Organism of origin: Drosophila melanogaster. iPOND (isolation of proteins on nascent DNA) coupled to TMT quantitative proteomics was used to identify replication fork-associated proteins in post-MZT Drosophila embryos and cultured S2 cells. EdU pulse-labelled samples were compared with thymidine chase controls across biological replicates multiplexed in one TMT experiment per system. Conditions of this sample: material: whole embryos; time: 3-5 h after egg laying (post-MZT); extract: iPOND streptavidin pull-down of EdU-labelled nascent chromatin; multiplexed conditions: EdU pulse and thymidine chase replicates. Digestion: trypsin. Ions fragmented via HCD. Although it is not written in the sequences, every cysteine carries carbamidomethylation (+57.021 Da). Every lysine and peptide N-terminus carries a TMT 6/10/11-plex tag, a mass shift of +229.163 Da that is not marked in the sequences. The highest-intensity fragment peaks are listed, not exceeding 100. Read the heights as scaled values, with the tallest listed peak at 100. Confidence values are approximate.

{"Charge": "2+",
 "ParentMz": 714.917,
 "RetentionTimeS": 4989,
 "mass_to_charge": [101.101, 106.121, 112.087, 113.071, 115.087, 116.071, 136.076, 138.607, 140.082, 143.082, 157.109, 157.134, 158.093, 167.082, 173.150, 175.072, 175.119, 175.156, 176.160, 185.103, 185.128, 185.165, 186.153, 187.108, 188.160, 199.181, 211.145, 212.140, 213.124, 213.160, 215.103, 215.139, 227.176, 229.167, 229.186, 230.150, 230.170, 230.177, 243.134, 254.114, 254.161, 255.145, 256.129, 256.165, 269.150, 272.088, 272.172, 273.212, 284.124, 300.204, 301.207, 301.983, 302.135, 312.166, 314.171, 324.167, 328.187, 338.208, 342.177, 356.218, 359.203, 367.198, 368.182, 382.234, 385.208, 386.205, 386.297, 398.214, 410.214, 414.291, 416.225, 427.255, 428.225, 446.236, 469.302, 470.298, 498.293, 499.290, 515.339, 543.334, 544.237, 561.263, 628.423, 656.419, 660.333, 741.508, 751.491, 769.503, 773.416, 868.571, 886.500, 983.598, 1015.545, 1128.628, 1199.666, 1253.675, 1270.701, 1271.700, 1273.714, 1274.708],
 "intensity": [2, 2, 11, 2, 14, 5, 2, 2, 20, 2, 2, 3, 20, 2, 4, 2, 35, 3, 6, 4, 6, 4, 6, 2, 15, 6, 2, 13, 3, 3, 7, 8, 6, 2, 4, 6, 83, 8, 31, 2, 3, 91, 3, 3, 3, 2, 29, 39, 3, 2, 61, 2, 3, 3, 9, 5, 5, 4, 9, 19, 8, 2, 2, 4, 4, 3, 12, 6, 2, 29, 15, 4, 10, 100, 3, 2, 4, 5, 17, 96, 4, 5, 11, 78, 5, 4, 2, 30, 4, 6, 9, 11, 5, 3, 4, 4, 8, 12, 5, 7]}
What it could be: {"ALELIVDSSPR": "99%"}
Formula: C60[13C]4H110N15[15N]O20; Theoretical neutral mass: 1427.8187 Da; Share of listed intensity explained: 78%; Backbone bonds with an ion: 10 of 10; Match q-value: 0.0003; Observed mass: 1427.819 Da; Residues the ladder does not order: none
Peak labels: 175.119 y1, 272.172 y2, 359.203 y3, 446.236 y4, 561.263 y5, 660.333 y6, 773.416 y7, 886.500 y8, 1015.545 y9, 1128.628 y10, 301.207 b1, 414.291 b2, 543.334 b3, 656.419 b4, 769.503 b5, 868.571 b6, 983.598 b7, 157.109 y1-18, 158.093 y1-17, 254.161 y2-18, 255.145 y2-17, 342.177 y3-17, 428.225 y4-18, 544.237 y5-17, 751.491 b5-18, 273.212 a1, 386.297 a2, 515.339 a3, 628.423 a4, 741.508 a5, 175.072 int(SS), 185.165 int(IV-28), 187.108 int(VD-28), 199.181 int(LI-28), 213.160 int(IV), 215.103 int(VD), 215.139 int(LE-28), 227.176 int(LI), 243.134 int(LE), 284.124 int(VDS-18), 302.135 int(VDS), 328.187 int(IVD), 338.208 int(LEL-18), 356.218 int(LEL), 469.302 int(LELI), 112.087 immonium R-17, 230.170 intact tag